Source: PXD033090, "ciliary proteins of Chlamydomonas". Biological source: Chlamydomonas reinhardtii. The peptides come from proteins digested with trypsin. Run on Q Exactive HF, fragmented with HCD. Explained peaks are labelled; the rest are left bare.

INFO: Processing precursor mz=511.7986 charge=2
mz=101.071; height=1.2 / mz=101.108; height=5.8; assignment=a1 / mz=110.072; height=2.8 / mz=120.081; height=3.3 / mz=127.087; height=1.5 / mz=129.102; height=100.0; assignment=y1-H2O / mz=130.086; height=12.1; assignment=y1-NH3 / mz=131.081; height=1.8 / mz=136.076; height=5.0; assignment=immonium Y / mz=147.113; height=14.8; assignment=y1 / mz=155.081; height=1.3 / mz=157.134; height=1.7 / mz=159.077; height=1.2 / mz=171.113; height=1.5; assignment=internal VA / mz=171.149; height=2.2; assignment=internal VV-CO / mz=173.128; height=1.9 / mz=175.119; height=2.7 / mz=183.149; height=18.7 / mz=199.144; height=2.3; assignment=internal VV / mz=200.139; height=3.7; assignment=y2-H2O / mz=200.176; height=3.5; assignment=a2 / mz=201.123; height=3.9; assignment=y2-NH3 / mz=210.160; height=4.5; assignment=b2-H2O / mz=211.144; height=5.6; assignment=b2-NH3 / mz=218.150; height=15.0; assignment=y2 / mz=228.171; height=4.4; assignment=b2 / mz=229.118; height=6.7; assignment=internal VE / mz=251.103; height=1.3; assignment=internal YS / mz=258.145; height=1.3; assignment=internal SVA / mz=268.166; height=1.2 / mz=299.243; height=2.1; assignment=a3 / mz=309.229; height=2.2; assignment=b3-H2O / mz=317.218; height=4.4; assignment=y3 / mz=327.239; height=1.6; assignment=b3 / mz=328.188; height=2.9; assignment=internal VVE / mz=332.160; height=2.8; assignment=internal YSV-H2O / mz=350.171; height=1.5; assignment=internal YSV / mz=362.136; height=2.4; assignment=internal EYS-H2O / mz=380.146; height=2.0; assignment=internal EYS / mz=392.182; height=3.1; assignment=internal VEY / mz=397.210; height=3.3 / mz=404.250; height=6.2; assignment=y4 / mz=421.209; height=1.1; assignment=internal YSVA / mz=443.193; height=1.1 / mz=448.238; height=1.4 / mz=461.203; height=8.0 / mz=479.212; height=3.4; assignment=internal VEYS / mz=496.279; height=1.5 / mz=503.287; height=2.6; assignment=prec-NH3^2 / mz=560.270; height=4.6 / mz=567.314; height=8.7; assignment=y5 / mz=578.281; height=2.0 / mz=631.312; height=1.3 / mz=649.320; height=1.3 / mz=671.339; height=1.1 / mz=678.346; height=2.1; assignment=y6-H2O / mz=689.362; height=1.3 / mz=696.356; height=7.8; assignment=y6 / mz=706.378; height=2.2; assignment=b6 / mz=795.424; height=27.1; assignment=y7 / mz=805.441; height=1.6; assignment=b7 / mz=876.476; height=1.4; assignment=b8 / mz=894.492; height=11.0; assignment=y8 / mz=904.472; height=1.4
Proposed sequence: KVVEYSVAK
Assignment confidence: 0.99
Other possibilities: n/a
PTMs: none; Elemental formula: C47H79N11O14; Matched intensity: 81%; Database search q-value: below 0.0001; Source protein: GTP-binding protein YPTC1 (YPTC1, Q39571); Location: 129-137; Order not fixed by the main ion series: none